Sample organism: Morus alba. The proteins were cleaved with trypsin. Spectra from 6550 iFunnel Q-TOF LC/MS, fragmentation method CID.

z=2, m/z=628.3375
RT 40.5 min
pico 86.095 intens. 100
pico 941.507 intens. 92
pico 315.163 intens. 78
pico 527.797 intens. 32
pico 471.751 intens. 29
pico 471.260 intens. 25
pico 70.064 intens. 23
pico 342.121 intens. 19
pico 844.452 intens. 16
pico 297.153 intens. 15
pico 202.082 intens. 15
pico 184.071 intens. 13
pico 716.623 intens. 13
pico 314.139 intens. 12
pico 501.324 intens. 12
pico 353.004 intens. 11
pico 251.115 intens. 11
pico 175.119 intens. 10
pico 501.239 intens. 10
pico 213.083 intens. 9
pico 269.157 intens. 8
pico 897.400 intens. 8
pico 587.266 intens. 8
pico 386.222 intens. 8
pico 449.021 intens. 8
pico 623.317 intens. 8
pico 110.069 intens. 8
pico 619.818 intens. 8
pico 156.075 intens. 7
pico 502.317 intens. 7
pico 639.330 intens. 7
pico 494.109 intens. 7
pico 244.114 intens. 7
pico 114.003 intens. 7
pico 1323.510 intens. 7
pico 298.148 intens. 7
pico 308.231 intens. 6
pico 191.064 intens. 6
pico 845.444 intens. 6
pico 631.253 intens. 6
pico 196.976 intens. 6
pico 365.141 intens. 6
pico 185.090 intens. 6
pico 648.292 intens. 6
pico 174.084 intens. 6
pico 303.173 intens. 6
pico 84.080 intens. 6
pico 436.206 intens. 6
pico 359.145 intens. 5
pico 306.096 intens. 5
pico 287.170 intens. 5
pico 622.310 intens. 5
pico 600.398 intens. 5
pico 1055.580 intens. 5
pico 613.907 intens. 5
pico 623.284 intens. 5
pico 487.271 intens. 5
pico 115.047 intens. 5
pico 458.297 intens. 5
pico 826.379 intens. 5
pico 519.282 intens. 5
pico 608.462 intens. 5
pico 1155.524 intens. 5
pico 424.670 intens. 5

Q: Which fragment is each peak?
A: [(175.119, "y1"), (303.173, "y2"), (501.324, "y4"), (844.452, "y7"), (941.507, "y8"), (471.260, "y8²⁺"), (527.797, "y9²⁺"), (202.082, "b2"), (315.163, "b3"), (519.282, "y9-NH3²⁺"), (184.071, "b2-H2O"), (297.153, "b3-H2O"), (287.170, "a3"), (619.818, "p-NH3²⁺"), (639.330, "internal-PDEVVV"), (70.064, "immonium P"), (86.095, "immonium L/I")]

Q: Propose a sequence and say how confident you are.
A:
1. NSLPDEVVVQR	0.99

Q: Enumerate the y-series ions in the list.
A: y1, y2, y4, y7, y8 and y9.

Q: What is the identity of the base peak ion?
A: The ion observed at m/z 86.095 is immonium L/I. It represents the immonium ion of leucine or isoleucine.

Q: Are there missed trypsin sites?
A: None were missed.

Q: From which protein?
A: Eukaryotic translation initiation factor 6 (EIF6, W9RQ79, Morus notabilis), residues 255 to 265.